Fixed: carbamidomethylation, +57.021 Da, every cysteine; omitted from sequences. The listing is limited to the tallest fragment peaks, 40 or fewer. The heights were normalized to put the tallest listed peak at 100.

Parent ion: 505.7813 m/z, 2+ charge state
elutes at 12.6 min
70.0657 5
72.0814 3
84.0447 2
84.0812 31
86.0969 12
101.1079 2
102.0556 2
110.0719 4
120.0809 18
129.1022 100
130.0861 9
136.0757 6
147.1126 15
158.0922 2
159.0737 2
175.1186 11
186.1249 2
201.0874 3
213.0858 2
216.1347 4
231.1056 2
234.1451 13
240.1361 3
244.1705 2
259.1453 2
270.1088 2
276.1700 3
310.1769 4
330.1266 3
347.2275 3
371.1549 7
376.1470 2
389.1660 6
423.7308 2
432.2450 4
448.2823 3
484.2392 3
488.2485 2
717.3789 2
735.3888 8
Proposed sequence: FKGTETISK
Match confidence: 0.99
Mass error: +3.6 ppm | Intensity explained: 77% | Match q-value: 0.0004 | Observed mass: 1009.548 Da | Order taken from the database: G3-E5
Matched peaks:
m/z 129.1022: y1-H2O
m/z 84.0812: imm K-NH3
m/z 120.0809: imm F
m/z 147.1126: y1
m/z 234.1451: y2
m/z 86.0969: imm L/I
m/z 130.0861: y1-NH3
m/z 735.3888: y7
m/z 389.1660: internal GTET
m/z 432.2450: y8(2+)
m/z 216.1347: y2-H2O
m/z 347.2275: y3
m/z 448.2823: y4
m/z 276.1700: b2
m/z 423.7308: y8-NH3(2+)
m/z 259.1453: b2-NH3
m/z 84.0447: imm E-H2O
m/z 102.0556: imm E
m/z 101.1079: imm K
m/z 717.3789: y7-H2O

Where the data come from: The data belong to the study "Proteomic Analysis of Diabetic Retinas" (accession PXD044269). The specimen is from Mus musculus. Sample conditions: strain: C57BL/6J; material: retina; extract: global proteome (no glycan enrichment). Enzyme used for proteolysis: trypsin. These are HCD spectra acquired on LTQ Orbitrap Velos.